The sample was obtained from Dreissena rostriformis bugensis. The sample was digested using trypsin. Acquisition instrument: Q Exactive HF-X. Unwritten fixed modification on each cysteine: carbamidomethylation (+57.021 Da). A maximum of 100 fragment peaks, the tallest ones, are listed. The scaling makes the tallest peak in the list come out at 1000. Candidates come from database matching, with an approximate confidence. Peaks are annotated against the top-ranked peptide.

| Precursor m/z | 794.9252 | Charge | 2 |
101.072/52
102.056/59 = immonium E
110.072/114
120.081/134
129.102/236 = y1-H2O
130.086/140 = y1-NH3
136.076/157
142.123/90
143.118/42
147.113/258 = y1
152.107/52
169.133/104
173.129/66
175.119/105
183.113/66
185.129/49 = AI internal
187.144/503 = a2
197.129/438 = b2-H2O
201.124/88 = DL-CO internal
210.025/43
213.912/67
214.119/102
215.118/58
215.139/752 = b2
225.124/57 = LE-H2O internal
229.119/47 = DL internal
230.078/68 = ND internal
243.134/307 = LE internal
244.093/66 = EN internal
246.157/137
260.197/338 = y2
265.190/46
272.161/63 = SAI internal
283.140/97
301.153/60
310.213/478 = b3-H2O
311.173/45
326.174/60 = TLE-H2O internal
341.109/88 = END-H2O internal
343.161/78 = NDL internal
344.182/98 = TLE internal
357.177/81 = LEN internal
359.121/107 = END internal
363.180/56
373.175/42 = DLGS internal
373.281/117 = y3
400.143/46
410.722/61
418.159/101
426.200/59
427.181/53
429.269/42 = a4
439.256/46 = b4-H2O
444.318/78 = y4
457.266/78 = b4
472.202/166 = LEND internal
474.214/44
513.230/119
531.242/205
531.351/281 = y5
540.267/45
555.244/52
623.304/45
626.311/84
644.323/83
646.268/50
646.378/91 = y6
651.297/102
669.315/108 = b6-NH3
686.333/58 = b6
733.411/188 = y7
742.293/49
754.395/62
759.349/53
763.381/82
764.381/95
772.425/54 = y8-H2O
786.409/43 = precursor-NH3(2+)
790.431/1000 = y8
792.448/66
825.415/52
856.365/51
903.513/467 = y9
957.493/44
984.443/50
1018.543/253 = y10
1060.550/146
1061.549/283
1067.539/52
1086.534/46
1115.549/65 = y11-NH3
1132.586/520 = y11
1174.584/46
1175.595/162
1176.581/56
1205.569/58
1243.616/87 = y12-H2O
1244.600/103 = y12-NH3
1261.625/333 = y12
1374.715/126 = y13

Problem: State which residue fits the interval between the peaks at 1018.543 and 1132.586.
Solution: The distance between the peaks is 114.043, which fits the residue mass of asparagine (N), 114.043.

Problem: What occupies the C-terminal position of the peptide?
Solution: Residue: lysine (K).

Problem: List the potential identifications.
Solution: LTLENDLGSDSAIIK (0.99)

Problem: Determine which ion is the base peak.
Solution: At m/z 790.431: y8, corresponding to the last 8 residues (GSDSAIIK), charge 1+.